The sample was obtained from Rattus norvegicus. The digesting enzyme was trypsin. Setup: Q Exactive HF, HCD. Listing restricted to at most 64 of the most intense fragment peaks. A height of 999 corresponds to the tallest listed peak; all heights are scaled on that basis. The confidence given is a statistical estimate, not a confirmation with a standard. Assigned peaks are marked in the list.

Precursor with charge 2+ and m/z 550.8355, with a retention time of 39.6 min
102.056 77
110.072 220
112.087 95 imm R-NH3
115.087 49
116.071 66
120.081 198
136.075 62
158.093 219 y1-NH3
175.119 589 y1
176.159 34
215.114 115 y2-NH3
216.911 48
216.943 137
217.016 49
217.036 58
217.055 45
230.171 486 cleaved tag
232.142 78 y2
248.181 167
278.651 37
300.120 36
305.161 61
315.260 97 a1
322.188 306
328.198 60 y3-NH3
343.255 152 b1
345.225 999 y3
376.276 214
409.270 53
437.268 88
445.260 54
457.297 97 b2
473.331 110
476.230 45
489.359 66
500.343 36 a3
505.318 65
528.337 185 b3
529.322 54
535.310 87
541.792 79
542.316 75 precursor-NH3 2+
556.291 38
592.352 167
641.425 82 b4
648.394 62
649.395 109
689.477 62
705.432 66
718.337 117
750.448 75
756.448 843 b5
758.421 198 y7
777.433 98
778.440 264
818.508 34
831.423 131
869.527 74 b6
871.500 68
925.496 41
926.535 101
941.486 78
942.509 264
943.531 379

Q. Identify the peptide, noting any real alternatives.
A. (tmt)-LNALDLGR, very high, 99%
Likely interfering peptide: (tmt)-EQC(cam)ALLLSEK(tmt), 3+, precursor 550.32. Ions: 376.276 = y1 | 505.318 = y2 | 592.352 = y3 | 705.432 = y4 | 718.337 = b4 | 831.423 = b5